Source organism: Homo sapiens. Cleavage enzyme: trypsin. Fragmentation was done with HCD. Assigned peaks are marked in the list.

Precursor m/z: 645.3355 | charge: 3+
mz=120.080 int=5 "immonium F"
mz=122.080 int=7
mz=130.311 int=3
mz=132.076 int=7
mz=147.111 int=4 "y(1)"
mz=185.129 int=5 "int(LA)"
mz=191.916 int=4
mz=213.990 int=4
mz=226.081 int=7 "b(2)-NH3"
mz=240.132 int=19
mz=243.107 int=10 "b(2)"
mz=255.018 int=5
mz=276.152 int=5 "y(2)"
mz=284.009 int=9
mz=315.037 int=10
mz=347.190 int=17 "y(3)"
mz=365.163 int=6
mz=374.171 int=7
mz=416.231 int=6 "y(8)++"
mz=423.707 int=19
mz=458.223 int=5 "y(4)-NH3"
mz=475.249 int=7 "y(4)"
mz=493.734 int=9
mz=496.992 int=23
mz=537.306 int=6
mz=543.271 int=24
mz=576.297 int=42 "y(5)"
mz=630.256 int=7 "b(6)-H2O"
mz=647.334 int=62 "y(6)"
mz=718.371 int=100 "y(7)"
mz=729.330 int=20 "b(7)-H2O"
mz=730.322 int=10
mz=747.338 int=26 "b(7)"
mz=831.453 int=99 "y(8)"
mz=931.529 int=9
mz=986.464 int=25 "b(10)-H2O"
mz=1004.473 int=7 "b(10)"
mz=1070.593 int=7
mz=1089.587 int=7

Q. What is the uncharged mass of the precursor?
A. Evaluating 3 × (m/z − 1.00728) gives 1932.985 Da.

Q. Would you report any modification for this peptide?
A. No modifications to list.

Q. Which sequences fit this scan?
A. NQGNFSVVGTVLAATQAEK
Estimated probability: 0.99
Other candidates: none close

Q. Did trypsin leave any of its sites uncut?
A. Zero missed sites.

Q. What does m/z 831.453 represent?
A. m/z 831.453 is y(8): the last 8 residues (LAATQAEK), charge 1+.